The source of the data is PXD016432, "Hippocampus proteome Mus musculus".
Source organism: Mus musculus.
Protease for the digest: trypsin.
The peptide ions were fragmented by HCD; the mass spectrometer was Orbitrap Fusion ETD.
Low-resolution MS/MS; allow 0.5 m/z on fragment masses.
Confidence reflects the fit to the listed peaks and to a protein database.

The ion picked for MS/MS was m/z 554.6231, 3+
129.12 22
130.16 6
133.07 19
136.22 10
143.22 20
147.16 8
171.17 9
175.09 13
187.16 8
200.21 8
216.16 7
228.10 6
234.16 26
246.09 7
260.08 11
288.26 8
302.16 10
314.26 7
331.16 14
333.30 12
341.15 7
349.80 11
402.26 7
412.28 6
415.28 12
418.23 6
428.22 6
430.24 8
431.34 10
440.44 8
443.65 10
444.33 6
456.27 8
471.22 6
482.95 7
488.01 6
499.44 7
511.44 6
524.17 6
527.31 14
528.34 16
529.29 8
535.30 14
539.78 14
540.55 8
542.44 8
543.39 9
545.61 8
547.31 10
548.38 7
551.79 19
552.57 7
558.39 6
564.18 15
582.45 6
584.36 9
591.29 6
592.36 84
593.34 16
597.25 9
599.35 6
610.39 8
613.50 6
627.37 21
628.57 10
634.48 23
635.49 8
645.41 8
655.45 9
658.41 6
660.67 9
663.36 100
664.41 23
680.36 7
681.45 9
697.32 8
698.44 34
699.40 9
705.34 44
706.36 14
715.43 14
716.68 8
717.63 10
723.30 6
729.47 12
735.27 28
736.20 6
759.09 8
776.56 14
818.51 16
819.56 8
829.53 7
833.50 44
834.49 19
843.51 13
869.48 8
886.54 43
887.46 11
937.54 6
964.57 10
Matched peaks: nothing assigned
Candidate: unassigned